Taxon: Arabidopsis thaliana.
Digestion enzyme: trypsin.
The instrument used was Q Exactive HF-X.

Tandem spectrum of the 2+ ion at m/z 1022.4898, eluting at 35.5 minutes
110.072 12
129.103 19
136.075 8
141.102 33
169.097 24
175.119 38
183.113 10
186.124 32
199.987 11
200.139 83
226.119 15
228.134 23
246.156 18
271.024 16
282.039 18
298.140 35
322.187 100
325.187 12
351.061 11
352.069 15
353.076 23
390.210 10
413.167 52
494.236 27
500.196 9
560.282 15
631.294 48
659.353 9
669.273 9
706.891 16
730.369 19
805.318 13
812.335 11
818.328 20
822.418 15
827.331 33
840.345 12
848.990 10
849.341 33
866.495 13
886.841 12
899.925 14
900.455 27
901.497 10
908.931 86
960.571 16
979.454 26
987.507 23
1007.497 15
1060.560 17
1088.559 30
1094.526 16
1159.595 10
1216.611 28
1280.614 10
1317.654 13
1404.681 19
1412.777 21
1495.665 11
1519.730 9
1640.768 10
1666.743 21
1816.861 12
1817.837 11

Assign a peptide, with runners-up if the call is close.
1. NIPAEDSTGATSGLVHGDFR | almost certain

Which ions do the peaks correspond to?
110.072 (Imm-H); 141.102 (int(PA-CO)); 169.097 (int(PA)); 175.119 (y1+); 200.139 (a2+); 228.134 (b2+); 298.140 (int(PAE)); 322.187 (y2+); 325.187 (b3+); 413.167 (int(PAED)); 494.236 (y4+); 500.196 (int(PAEDS)); 631.294 (y5+); 730.369 (y6+); 899.925 (y18-H2O++); 900.455 (y8+); 908.931 (y18++); 987.507 (y9+); 1088.559 (y10+); 1159.595 (y11+); 1216.611 (y12+); 1317.654 (y13+); 1404.681 (y14+); 1519.730 (y15+); 1816.861 (y18+)

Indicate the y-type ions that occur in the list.
y1, y2, y4, y5, y6, y8, y9, y10, y11, y12, y13, y14, y15 and y18.

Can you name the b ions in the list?
b2 and b3.